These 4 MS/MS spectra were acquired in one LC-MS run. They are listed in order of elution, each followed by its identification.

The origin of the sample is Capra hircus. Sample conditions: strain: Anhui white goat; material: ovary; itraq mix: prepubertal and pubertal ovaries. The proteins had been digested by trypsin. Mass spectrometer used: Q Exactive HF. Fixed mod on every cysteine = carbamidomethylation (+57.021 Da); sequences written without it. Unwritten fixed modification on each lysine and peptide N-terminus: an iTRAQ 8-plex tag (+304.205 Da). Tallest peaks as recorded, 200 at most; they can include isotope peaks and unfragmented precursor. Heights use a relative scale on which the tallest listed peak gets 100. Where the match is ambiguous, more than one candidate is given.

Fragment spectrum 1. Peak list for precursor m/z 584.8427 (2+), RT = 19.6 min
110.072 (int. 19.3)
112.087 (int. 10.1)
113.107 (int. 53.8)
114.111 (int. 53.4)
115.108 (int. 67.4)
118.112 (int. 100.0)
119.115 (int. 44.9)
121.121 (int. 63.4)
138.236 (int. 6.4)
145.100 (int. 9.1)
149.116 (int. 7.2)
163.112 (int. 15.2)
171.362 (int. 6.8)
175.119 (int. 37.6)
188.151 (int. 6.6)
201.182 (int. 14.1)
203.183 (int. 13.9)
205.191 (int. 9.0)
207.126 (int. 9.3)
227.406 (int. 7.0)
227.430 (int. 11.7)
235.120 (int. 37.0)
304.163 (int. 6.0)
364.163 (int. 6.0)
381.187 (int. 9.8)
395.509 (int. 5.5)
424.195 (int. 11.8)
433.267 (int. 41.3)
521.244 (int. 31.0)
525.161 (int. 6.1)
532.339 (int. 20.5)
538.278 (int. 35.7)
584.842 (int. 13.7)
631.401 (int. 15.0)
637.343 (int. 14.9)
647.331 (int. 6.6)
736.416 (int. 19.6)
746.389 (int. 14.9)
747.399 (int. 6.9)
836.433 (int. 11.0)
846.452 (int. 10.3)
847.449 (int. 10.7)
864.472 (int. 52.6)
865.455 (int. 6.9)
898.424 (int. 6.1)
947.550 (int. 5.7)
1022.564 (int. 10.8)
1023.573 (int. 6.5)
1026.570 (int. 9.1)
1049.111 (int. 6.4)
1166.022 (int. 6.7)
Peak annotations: tag reporter 118.11; tag reporter 115.11; tag reporter 121.12; tag reporter 113.11; tag reporter 114.11; tag reporter 119.12; b1 433.27; y1 175.12; internal PH 235.12; y4 538.28; y4-NH3 521.24; b2 532.34; y6 736.42; imm(H) 110.07; b3 631.40; y5 637.34; precursor 2+ 584.84; y3-NH3 424.20; imm(R-NH3) 112.09; internal PH-CO 207.13; y2 304.16; internal PHE 364.16
Call: QVVPHER
Chance of being right: 90%
Neutral mass: 1167.671 Da
Order not fixed by the main ion series: P4-H5

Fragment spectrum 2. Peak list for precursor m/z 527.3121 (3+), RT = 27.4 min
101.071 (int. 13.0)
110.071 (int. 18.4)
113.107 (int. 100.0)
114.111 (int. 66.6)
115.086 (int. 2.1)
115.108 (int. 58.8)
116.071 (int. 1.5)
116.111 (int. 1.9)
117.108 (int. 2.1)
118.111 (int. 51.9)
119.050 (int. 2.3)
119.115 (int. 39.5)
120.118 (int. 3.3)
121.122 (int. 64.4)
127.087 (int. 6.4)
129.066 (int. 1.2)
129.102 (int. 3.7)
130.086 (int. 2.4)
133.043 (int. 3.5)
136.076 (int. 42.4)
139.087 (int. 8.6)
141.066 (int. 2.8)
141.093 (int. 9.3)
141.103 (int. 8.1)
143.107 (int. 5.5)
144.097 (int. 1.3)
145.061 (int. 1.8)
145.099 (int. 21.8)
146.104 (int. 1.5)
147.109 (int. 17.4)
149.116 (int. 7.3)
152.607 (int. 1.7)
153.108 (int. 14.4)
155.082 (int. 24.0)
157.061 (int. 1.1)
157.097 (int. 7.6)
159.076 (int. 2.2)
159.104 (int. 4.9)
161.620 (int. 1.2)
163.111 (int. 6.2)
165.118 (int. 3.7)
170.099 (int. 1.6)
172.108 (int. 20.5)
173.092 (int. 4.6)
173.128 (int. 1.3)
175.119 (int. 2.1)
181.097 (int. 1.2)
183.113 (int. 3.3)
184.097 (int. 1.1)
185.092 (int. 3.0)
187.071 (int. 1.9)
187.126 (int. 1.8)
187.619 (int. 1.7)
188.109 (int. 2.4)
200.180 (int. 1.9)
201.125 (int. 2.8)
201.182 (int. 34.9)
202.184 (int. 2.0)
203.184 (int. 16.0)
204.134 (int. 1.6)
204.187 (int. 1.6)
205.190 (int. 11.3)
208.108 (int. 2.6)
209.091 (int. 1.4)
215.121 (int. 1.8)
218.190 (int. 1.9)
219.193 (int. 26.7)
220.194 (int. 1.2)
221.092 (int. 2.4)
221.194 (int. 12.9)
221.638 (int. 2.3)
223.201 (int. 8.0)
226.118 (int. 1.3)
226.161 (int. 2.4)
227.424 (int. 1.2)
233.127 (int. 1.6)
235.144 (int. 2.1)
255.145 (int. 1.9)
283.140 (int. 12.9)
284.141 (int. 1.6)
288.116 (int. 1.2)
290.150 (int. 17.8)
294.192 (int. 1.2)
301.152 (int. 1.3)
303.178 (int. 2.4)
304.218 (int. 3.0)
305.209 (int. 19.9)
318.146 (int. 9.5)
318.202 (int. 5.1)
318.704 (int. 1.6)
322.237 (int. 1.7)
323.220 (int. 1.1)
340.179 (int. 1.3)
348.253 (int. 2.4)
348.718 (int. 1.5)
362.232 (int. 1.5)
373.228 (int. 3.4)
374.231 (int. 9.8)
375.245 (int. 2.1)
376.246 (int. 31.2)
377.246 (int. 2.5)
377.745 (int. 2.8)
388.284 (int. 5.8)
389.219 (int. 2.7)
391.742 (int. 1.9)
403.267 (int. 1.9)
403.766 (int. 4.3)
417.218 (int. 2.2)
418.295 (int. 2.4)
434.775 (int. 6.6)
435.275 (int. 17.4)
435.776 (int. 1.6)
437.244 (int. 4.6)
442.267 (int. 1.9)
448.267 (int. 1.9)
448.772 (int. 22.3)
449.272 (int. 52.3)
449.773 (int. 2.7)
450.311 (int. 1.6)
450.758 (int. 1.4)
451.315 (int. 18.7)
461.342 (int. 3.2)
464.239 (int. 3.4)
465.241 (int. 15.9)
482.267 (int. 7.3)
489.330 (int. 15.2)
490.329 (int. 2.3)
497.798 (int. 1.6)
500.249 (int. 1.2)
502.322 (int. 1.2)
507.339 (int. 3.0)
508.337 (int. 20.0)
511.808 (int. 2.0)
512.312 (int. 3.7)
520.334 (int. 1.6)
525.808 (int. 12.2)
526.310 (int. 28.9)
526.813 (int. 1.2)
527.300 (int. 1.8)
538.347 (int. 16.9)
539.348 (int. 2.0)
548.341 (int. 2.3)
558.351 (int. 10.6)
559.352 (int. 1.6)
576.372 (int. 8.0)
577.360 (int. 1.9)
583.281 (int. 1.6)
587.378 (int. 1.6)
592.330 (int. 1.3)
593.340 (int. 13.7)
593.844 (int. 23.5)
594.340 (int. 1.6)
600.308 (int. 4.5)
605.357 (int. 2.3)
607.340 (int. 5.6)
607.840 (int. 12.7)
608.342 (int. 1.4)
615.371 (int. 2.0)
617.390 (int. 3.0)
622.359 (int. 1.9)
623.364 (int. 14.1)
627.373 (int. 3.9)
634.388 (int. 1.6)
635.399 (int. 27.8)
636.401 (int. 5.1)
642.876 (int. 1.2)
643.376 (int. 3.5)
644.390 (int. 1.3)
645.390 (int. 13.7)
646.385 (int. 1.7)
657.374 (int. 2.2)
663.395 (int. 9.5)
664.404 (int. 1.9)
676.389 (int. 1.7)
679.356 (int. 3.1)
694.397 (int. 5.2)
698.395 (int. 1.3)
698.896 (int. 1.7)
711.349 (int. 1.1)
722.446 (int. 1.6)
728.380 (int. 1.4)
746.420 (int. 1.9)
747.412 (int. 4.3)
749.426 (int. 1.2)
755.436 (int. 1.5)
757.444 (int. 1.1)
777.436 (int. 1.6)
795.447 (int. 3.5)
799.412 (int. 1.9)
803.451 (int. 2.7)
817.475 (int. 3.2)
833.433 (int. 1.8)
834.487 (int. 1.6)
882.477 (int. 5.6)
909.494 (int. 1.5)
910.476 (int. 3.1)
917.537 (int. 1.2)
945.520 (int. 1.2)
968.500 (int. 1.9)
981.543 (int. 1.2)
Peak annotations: tag reporter 113.11; tag reporter 114.11; tag reporter 121.12; tag reporter 115.11; tag reporter 118.11; tag reporter 119.12; b1 376.25; y3 635.40; y9-H2O 2+ 593.84; whole tag 305.21; y1 451.32; y2 538.35; b2 489.33; b4-H2O 645.39; imm(Q) 101.07; internal PGQ 283.14; b3-H2O 558.35; b4 663.40; y3 2+ 318.20; y3 isotope 636.40; y4-H2O 2+ 373.23; tag reporter 120.12; a2 461.34; b6 817.48; y3-H2O 617.39; y5-NH3 803.45; b1 isotope 377.25; a1 348.25; y1 2+ 226.16; b2 isotope 490.33; tag reporter 117.11; y2 isotope 539.35; y4-NH3 746.42; tag reporter 116.11; b4 isotope 664.40; y9-H2O 2+ isotope 594.34; y3 2+ isotope 318.70; y2-H2O 520.33; internal PGQ isotope 284.14; b3-H2O isotope 559.35; y6-NH3 2+ 450.76; y6 917.54; b7 945.52
Call: ALSSPGQPSK
Chance of being right: 99%
Neutral mass: 1578.914 Da
Order not fixed by the main ion series: P5-G6

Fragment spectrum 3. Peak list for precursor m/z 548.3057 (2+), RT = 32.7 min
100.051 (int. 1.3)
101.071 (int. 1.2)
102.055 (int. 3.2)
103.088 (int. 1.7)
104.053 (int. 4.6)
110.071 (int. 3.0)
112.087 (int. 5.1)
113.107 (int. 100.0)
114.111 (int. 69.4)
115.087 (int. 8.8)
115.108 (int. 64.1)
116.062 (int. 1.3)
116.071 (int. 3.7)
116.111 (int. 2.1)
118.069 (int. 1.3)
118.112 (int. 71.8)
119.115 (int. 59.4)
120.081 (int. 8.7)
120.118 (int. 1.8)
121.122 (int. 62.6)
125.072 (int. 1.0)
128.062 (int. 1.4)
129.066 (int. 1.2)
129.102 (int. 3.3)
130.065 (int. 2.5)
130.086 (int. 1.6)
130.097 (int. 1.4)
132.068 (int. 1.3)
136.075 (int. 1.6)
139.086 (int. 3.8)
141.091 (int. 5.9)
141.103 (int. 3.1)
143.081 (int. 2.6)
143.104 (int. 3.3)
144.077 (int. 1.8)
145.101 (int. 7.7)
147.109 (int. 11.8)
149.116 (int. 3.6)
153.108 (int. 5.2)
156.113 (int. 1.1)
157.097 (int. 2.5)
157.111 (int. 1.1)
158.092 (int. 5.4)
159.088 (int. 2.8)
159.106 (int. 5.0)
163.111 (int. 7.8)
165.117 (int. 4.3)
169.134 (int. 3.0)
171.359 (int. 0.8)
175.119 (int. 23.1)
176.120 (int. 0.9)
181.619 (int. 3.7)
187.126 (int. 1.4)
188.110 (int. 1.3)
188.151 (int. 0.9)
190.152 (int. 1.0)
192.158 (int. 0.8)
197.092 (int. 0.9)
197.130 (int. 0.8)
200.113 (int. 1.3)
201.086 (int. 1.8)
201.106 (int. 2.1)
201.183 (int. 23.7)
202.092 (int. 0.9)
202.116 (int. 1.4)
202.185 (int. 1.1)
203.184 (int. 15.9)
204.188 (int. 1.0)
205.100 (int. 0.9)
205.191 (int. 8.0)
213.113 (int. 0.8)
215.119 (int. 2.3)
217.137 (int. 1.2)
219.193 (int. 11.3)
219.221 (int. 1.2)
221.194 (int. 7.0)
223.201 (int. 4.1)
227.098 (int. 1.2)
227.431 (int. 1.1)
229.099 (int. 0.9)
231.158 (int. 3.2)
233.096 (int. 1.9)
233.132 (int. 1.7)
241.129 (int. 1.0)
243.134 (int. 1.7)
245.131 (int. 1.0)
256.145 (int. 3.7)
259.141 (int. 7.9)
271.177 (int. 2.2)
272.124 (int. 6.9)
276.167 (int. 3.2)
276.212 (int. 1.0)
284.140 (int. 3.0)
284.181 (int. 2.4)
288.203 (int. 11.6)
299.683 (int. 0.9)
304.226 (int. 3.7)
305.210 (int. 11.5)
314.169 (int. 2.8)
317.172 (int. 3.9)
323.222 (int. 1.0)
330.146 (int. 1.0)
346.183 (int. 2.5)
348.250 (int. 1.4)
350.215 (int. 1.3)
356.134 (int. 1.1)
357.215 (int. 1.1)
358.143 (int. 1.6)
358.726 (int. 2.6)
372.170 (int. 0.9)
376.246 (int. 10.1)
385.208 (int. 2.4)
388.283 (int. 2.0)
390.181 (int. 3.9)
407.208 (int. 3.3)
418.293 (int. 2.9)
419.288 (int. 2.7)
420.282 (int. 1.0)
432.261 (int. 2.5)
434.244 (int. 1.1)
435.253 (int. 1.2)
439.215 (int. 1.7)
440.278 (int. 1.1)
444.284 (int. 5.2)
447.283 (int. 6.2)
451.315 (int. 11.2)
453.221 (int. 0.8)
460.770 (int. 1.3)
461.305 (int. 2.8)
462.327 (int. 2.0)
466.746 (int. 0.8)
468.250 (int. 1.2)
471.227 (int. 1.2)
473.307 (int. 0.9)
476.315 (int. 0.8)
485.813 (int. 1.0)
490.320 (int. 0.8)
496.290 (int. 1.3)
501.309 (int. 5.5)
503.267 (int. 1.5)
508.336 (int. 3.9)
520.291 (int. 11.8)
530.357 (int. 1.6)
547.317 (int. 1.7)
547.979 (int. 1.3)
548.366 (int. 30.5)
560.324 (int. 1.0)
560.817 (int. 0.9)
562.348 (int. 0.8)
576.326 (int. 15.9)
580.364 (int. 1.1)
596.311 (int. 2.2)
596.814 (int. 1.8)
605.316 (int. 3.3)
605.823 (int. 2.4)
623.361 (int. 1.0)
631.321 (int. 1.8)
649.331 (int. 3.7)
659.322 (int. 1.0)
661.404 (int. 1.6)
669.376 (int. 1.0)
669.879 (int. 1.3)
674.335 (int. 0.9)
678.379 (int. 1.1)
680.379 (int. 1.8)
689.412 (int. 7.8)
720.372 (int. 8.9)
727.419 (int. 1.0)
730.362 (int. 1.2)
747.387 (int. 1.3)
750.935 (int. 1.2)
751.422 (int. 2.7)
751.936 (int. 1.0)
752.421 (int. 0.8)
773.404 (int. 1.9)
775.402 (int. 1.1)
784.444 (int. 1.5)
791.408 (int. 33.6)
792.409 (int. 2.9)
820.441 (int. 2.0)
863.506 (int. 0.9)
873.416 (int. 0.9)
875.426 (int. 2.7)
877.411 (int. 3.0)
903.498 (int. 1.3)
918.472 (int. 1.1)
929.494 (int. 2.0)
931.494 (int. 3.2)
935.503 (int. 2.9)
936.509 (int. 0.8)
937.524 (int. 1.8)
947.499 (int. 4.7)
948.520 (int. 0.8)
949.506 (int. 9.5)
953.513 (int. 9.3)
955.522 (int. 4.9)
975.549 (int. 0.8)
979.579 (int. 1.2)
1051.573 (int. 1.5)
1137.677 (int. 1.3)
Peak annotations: tag reporter 113.11; tag reporter 118.11; tag reporter 114.11; tag reporter 115.11; tag reporter 121.12; tag reporter 119.12; y1 175.12; b3 576.33; y4 520.29; whole tag 305.21; b1 376.25; y6 720.37; y2-NH3 259.14; b4 689.41; b2 447.28; y1-NH3 158.09; imm(R-NH3) 112.09; imm(M) 104.05; y3-NH3 390.18; y5 649.33; y3 407.21; imm(E) 102.06; y2 276.17; internal AEL 314.17; a2 419.29; tag reporter 116.11; b5 820.44; tag reporter 120.12; y5-H2O 631.32; y4-NH3 503.27; a1 348.25; b6-H2O 903.50; y1 isotope 176.12
Call: AAELMTR
Chance of being right: 99%
Neutral mass: 1094.597 Da
Order not fixed by the main ion series: none

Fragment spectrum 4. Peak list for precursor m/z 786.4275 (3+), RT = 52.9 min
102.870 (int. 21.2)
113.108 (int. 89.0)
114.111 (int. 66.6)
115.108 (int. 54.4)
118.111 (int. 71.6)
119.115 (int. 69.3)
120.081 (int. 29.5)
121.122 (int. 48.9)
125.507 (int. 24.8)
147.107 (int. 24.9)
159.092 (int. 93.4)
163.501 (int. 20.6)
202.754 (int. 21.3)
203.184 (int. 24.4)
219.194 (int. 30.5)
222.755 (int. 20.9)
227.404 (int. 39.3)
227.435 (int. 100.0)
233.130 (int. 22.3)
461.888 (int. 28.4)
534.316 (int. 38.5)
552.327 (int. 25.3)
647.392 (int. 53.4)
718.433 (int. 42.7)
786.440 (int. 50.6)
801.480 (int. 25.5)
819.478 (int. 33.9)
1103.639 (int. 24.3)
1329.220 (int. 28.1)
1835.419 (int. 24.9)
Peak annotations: imm(W) 159.09; tag reporter 113.11; tag reporter 118.11; tag reporter 119.12; tag reporter 114.11; tag reporter 115.11; b4 647.39; tag reporter 121.12; b5 718.43; b3 534.32; b6 819.48; b6-H2O 801.48; b9 1103.64
Call: SAALATVNAWAEQTGMK
Chance of being right: 90%
Neutral mass: 2356.261 Da
Order not fixed by the main ion series: S1-A3, V7-A9, W10-K17